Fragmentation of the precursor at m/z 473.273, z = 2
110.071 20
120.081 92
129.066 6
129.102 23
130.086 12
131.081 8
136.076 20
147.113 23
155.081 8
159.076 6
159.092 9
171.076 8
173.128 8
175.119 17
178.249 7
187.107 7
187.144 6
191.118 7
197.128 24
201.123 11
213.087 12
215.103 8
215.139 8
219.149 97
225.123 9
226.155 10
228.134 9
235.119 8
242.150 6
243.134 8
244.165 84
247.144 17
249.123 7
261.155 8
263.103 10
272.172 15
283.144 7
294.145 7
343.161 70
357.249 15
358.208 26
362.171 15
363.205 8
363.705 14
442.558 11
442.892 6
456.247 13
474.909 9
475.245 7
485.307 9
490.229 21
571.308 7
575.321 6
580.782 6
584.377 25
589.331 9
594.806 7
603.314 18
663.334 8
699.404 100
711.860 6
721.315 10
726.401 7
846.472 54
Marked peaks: 120.081 [imm. F]; 129.102 [y1-18]; 130.086 [y1-17]; 147.113 [y1]; 187.107 [internal DV-28]; 215.103 [internal DV]; 219.149 [a2]; 226.155 [y2-18]; 228.134 [internal VQ]; 242.150 [internal QI]; 244.165 [y2]; 247.144 [b2]; 263.103 [internal FD]; 343.161 [internal DVQ]; 357.249 [y3]; 362.171 [b3]; 456.247 [internal DVQI]; 485.307 [y4]; 490.229 [internal FDVQ]; 584.377 [y5]; 699.404 [y6]; 846.472 [y7]
Best hit: VFDVQIPK
Confidence in the match: high, 99%
Mods: none
Molecular formula: C45H72N10O12
Matched intensity: 63%
Cleavages seen: 7 of 7
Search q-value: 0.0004
Termini: one end was not made by the enzyme

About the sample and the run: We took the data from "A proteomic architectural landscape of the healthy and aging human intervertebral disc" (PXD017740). The sample under study is from Homo sapiens. Experimental condition: material: intervertebral disc; extract: 4M guanidine hydrochloride extract, tryptic peptides; fraction: high pH reversed-phase fraction 2. Digestion protease: trypsin. Spectra from Orbitrap Fusion Lumos, fragmentation method HCD.